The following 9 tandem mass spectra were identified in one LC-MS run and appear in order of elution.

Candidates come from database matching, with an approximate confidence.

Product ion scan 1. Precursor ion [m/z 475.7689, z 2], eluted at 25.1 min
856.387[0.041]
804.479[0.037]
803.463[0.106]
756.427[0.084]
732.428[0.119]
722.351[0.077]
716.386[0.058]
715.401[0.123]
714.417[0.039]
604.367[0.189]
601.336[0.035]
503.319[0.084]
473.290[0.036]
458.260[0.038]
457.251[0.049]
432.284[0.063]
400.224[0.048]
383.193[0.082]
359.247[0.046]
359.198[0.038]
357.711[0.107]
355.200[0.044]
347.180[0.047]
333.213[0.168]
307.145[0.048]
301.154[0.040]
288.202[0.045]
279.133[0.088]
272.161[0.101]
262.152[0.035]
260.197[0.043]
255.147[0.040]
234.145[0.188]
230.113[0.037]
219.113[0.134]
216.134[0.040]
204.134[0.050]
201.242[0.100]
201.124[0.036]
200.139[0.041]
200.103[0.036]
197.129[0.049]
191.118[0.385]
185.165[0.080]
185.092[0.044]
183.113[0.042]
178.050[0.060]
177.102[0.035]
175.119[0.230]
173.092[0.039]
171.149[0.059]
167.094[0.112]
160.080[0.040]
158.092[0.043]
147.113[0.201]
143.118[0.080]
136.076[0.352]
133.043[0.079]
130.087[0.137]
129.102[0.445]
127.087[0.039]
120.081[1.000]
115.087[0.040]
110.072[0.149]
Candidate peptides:
  FAQTAVVSK (99%)
PTMs: none
Molecular formula: C43H71N11O13
Calculated mass: 949.5233 Da
Species: Tenebrio molitor
Stretches of unproven order: none
What each peak is:
immonium F	120.081
y1-H2O+	129.102
y1-NH3+	130.087
y1+	147.113
int(TA)	173.092
a2+	191.118
int(AQ)	200.103
y2-H2O+	216.134
b2+	219.113
int(QT)	230.113
y2+	234.145
int(TAV)	272.161
int(AQT)	301.154
y3+	333.213
y7-H2O++	357.711
y4+	432.284
y5+	503.319
y6+	604.367
y7-H2O+	714.417
y7-NH3+	715.401
y7+	732.428
y8+	803.463

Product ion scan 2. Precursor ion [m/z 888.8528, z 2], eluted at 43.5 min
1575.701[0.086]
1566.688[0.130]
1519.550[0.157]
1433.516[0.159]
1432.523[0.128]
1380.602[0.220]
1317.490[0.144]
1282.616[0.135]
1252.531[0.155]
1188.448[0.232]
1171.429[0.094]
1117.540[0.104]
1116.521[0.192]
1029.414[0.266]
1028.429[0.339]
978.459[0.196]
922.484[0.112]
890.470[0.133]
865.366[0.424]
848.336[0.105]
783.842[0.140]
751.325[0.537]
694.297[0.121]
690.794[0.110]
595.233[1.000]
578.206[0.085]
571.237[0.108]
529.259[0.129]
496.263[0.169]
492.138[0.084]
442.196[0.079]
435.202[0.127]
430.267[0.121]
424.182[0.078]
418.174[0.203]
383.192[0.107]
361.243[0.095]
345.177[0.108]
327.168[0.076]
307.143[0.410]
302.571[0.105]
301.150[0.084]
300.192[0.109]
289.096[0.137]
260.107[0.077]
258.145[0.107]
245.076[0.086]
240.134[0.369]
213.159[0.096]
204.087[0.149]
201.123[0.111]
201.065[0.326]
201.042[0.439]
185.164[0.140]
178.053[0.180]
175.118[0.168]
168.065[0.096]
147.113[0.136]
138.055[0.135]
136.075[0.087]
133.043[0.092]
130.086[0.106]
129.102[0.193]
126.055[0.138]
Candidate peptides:
  GSISDEC[+57.0215]YNGVC[+57.0215]QC[+57.0215]K (99%)
PTMs: carbamidomethylation on C7, carbamidomethylation on C12 and carbamidomethylation on C14
Molecular formula: C69H109N21O28S3
Calculated mass: 1775.6913 Da
Species: Tenebrio molitor
Stretches of unproven order: G1-I3
What each peak is:
y1-H2O+	129.102
y1-NH3+	130.086
immonium C(cam)	133.043
immonium Y	136.075
y1+	147.113
int(SI)	201.123
b3-H2O+	240.134
int(DE)	245.076
b3+	258.145
int(VC[+57.0215])	260.107
int(C[+57.0215]Q)	289.096
y2+	307.143
b4-H2O+	327.168
b4+	345.177
y3-NH3+	418.174
y3+	435.202
b5-H2O+	442.196
int(SDEC[+57.0215])	492.138
b6-H2O+	571.237
y4-NH3+	578.206
y4+	595.233
y5+	694.297
y6+	751.325
y7-NH3+	848.336
y7+	865.366
y8+	1028.429
y9-NH3+	1171.429
y9+	1188.448
y10+	1317.490
y11+	1432.523
y11+ isotope	1433.516
y12+	1519.550

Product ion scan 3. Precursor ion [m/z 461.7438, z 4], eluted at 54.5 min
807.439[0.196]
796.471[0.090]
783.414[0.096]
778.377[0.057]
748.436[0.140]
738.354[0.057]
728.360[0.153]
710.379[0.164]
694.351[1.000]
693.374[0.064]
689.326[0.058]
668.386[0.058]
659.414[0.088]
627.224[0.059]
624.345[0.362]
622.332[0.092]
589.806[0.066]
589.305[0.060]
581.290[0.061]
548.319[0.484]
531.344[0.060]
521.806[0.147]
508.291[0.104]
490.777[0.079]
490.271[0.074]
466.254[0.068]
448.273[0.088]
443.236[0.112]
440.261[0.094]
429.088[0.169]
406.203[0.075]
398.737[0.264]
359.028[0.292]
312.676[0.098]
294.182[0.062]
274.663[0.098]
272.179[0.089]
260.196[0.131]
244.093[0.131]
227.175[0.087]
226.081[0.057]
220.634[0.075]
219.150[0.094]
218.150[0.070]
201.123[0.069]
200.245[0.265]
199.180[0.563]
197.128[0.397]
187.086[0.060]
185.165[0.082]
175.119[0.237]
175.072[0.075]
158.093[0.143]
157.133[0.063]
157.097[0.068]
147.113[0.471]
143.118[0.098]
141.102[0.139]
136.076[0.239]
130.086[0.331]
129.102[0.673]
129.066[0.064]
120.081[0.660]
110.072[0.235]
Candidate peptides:
  NDTKEDVFVHQSAIIK (99%)
PTMs: none
Molecular formula: C81H130N22O27
Calculated mass: 1842.9476 Da
Species: Tenebrio molitor
Stretches of unproven order: N1-K4, E5-V7, S12-I14
What each peak is:
immonium H	110.072
immonium F	120.081
y1-H2O+	129.102
y1-NH3+	130.086
y1+	147.113
y2+	260.196
y7++	398.737
y8++	448.273
y9++	521.806
y5+	531.344
y6+	659.414
y12++	693.374
y7+	796.471

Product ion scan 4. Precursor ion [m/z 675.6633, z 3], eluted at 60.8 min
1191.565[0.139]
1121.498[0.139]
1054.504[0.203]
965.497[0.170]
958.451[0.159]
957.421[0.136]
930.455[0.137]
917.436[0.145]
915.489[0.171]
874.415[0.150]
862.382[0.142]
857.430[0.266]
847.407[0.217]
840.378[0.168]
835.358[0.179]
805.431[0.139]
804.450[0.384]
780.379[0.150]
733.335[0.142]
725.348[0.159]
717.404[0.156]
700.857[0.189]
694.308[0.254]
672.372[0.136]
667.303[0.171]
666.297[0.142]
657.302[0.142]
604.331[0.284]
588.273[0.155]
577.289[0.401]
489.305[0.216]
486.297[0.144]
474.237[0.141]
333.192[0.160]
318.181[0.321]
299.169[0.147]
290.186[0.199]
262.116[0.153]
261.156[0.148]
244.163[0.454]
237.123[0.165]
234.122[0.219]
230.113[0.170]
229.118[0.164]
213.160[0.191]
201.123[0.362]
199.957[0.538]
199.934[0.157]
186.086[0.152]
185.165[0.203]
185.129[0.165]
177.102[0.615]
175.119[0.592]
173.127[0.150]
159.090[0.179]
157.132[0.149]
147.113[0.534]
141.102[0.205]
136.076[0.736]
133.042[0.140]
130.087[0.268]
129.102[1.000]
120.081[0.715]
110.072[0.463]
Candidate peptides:
  DSFKDTPASGSQSIDTGAIK (90%)
PTMs: none
Molecular formula: C85H137N23O34
Calculated mass: 2023.9698 Da
Species: Tenebrio molitor
Stretches of unproven order: D1-T6, P7-A8, S9-Q12, T16-I19
What each peak is:
immonium F	120.081
y1-H2O+	129.102
y1-NH3+	130.087
y1+	147.113
y5+	489.305
y6+	604.331
b6+	694.308
y7+	717.404
y8+	804.450
b8+	862.382
y9-NH3+	915.489

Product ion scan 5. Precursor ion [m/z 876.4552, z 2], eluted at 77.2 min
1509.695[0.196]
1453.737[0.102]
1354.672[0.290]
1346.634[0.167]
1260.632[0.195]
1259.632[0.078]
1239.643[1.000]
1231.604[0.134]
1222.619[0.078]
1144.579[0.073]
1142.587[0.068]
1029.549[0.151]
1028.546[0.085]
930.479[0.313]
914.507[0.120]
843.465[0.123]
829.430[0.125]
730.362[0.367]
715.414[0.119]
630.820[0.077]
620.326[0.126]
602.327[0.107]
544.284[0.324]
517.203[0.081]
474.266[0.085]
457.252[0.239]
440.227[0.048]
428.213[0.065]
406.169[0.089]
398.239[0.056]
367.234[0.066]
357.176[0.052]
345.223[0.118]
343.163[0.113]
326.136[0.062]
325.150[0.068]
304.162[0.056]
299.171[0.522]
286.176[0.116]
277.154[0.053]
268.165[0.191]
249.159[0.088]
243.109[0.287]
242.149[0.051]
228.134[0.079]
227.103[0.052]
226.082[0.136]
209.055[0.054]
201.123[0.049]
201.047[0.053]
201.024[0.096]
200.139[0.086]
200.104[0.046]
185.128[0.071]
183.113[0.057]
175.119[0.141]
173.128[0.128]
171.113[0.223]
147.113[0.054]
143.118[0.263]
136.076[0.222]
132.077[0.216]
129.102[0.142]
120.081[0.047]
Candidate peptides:
  GLQVDPNNAQLQEGLR (99%)
PTMs: none
Molecular formula: C73H122N24O26
Calculated mass: 1750.8962 Da
Species: Tenebrio molitor
Stretches of unproven order: G1-L2, G14-L15
What each peak is:
a2+	143.118
b2+	171.113
y1+	175.119
int(AQ)	200.104
int(QV-CO)	200.139
int(QV)	228.134
int(LQ)	242.149
b3+	299.171
int(QVD)	343.163
y3+	345.223
b4+	398.239
int(LQEG)	428.213
y4+	474.266
y5+	602.327
y11++	620.326
y6+	715.414
y7+	843.465
y8+	914.507
y9+	1028.546
y10+	1142.587
y11-NH3+	1222.619
y11+	1239.643
b12-H2O+	1260.632
y12+	1354.672
y13+	1453.737
Probable co-eluting peptide: NQYDSDVTVWSPQGR, charge 2, m/z 876.40; its peaks: b2+ 243.109, b3+ 406.169, y4+ 457.252, y5+ 544.284, y6+ 730.362, y7+ 829.430, y8+ 930.479, y9+ 1029.549, y10+ 1144.579, y11+ 1231.604, y12+ 1346.634, y13+ 1509.695

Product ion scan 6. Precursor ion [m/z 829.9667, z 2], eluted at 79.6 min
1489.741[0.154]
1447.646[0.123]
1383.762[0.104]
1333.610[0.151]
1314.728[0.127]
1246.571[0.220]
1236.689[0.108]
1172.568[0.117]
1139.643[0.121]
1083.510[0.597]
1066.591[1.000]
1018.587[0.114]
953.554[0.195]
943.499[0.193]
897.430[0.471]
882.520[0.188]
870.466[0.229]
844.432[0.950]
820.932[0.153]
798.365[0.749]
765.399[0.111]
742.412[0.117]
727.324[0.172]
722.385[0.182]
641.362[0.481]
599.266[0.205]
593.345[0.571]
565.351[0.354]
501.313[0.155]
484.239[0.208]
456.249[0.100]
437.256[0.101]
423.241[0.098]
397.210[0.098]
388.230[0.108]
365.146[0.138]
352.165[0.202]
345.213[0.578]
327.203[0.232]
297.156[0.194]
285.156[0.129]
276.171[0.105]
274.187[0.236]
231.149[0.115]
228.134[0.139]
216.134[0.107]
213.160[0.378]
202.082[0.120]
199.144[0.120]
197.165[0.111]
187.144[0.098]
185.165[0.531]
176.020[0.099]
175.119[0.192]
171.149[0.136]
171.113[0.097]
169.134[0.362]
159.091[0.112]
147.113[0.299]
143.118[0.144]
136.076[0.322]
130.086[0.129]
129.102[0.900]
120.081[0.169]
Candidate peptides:
  KFFGLPVGATPAQPTK (99%)
PTMs: none
Molecular formula: C79H123N19O20
Calculated mass: 1657.9192 Da
Species: Tenebrio molitor
Stretches of unproven order: K1-F2, G4-L5, P6-V7, G8-A9, P11-Q13, P14-T15
What each peak is:
immonium F	120.081
y1-H2O+	129.102
y1-NH3+	130.086
y1+	147.113
int(VGA)	228.134
b2+	276.171
int(PAQ)	297.156
y3-H2O+	327.203
y3+	345.213
int(FFG)	352.165
b3+	423.241
y4-NH3+	456.249
a5+	565.351
b5+	593.345
y6+	641.362
y7+	742.412
y9+	870.466
y11+	1066.591
y13+	1236.689
b13+	1314.728
y14+	1383.762
Probable co-eluting peptide: VLNSYWVAQDSSYK, charge 2, m/z 830.40; its peaks: b2+ 213.160, y3+ 397.210, y4+ 484.239, y5+ 599.266, y6+ 727.324, y7+ 798.365, y8+ 897.430, y9+ 1083.510, y10+ 1246.571, y11+ 1333.610, y12+ 1447.646

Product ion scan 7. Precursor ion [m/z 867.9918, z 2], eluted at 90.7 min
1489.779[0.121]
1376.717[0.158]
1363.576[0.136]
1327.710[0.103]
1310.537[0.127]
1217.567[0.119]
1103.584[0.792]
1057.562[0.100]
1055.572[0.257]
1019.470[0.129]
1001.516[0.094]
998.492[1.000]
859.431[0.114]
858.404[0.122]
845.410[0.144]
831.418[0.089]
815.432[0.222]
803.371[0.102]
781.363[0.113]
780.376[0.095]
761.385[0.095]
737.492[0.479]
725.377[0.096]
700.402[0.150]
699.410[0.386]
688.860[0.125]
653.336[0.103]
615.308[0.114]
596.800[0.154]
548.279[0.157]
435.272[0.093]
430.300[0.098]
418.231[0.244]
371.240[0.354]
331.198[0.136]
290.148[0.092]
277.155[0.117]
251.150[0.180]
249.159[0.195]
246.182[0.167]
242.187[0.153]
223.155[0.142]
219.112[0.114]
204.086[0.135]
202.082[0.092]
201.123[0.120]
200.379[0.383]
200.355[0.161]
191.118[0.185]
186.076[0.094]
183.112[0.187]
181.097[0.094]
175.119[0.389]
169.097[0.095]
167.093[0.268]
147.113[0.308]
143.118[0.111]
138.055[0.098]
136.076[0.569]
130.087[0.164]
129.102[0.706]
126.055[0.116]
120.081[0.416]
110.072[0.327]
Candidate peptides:
  AAEDLIRNDPPIALVK (90%)
PTMs: none
Molecular formula: C77H131N21O24
Calculated mass: 1733.9676 Da
Species: Tenebrio molitor
Stretches of unproven order: A1-D9
What each peak is:
y1-H2O+	129.102
y1-NH3+	130.087
y1+	147.113
y2+	246.182
y4+	430.300
b10++	548.279
b11++	596.800
b12++	653.336
b13++	688.860
y7+	737.492
b9+	998.492
b13+	1376.717
b14+	1489.779

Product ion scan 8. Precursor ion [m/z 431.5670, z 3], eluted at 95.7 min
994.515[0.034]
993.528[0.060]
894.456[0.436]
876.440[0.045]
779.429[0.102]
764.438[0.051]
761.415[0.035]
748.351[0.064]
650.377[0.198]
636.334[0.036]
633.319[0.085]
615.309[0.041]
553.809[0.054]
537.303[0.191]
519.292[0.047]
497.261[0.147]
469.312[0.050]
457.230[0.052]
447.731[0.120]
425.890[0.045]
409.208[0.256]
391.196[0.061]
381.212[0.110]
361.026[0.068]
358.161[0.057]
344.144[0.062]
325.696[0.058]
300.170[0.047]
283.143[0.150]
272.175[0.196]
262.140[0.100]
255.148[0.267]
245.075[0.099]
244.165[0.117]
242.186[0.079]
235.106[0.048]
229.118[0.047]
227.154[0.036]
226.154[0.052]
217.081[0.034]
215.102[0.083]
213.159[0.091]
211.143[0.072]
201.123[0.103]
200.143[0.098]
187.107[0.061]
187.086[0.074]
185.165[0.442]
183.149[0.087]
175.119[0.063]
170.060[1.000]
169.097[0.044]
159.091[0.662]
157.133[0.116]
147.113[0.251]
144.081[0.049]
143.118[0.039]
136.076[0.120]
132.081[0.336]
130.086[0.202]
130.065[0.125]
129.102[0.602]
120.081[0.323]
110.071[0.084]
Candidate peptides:
  WLVDELKFDK (99%)
PTMs: none
Molecular formula: C62H93N13O17
Calculated mass: 1291.6812 Da
Stretches of unproven order: none
What each peak is:
immonium F	120.081
y1-H2O+	129.102
y1-NH3+	130.086
y1+	147.113
immonium W	159.091
int(LV-CO)	185.165
int(VD-CO)	187.107
int(LV)	213.159
int(VD)	215.102
int(DE-CO)	217.081
int(LK)	242.186
int(DE)	245.075
y2+	262.140
a2+	272.175
b2+	300.170
y5++	325.696
int(VDE)	344.144
int(DEL)	358.161
y6-H2O++	381.212
y3-H2O+	391.196
y3+	409.208
precursor-NH3+++	425.890
y7++	447.731
int(LVDE)	457.230
y8++	497.261
y4-H2O+	519.292
y4+	537.303
y9++	553.809
y6-H2O+	761.415
y6+	779.429
y7-H2O+	876.440
y7+	894.456
y8+	993.528

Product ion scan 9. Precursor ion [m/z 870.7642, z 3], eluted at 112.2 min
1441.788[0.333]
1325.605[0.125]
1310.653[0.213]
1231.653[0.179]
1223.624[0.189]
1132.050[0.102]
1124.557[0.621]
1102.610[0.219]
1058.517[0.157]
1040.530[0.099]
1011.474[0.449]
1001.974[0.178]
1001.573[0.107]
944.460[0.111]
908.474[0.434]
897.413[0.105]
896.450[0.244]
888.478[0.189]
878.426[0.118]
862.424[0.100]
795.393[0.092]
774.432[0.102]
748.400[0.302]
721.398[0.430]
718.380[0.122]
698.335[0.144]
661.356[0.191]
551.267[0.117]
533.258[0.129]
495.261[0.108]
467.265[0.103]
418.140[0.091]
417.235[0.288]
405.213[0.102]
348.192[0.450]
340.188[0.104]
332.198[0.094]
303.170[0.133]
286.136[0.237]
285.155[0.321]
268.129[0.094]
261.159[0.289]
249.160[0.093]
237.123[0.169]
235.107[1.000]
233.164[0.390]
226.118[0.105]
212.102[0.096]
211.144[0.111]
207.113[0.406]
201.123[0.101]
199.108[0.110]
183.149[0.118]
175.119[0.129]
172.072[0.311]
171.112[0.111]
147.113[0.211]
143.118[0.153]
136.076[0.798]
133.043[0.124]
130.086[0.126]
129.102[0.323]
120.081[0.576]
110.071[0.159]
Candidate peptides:
  YALFLDDESDPLETLNLKEQEK (99%)
PTMs: none
Molecular formula: C116H180N26O42
Calculated mass: 2609.2748 Da
Species: Tenebrio molitor
Stretches of unproven order: Y1-A2, D7-D10, P11-L12, T14-L15, E19-E21
What each peak is:
immonium F	120.081
y1-H2O+	129.102
y1-NH3+	130.086
immonium Y	136.076
y1+	147.113
int(PL-CO)	183.149
a2+	207.113
int(PL)	211.144
int(LF-CO)	233.164
b2+	235.107
int(LF)	261.159
int(ALF)	332.198
int(PLE)	340.188
b3+	348.192
a4+	467.265
b4+	495.261
y4+	533.258
y5+	661.356
y12++	721.398
y6+	774.432
y7+	888.478
y16++	944.460
y17++	1001.974
y18++	1058.517
y9+	1102.610
y19++	1132.050
y10+	1231.653
y12+	1441.788

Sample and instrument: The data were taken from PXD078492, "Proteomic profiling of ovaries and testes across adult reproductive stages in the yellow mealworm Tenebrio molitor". This sample is of Tenebrio molitor origin. The peptides result from digestion with trypsin. MS2 spectra: HCD, acquired on Q Exactive HF.